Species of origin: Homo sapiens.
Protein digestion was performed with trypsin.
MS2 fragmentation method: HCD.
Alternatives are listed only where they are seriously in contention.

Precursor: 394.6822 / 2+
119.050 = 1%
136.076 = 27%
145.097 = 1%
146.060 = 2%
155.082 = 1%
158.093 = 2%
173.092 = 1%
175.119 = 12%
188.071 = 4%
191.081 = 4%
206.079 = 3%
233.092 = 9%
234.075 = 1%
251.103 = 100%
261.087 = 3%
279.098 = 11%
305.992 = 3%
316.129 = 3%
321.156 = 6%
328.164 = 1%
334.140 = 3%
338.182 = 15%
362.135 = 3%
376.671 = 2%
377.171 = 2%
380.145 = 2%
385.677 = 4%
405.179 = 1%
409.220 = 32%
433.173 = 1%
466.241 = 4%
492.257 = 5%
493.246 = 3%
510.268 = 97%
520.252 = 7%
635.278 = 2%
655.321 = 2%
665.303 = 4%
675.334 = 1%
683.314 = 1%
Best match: DYTAYR
Estimated confidence: 0.90
Alternatives: n/a
PTMs: none
Calculated mass: 787.3501 Da
Precursor mass error: -0.3 ppm
Matched intensity: 85%
Bond coverage: 4 of 5
Protein: Thrombospondin-2 (THBS2, P35442)
Protein positions: 1106-1111
Protein's organism: Homo sapiens
Neutral mass: 787.350 Da
Residues whose order the peaks leave open: D1-Y2
Matched peaks:
119.050 = 1% (?)
136.076 = 27% (Imm-Y)
145.097 = 1% (internal-TA-CO)
146.060 = 2% (?)
155.082 = 1% (internal-TA-H2O)
158.093 = 2% (y1-NH3)
173.092 = 1% (internal-TA)
175.119 = 12% (y1)
188.071 = 4% (?)
191.081 = 4% (?)
206.079 = 3% (?)
233.092 = 9% (?)
234.075 = 1% (?)
251.103 = 100% (a2)
261.087 = 3% (b2-H2O)
279.098 = 11% (b2)
305.992 = 3% (?)
316.129 = 3% (?)
321.156 = 6% (y2-NH3)
328.164 = 1% (y5-H2O++)
334.140 = 3% (?)
338.182 = 15% (y2)
362.135 = 3% (b3-H2O)
376.671 = 2% (?)
377.171 = 2% (?)
380.145 = 2% (b3)
385.677 = 4% (prec-H2O++)
405.179 = 1% (?)
409.220 = 32% (y3)
433.173 = 1% (b4-H2O)
466.241 = 4% (?)
492.257 = 5% (y4-H2O)
493.246 = 3% (?)
510.268 = 97% (y4)
520.252 = 7% (?)
635.278 = 2% (?)
655.321 = 2% (y5-H2O)
665.303 = 4% (?)
675.334 = 1% (?)
683.314 = 1% (?)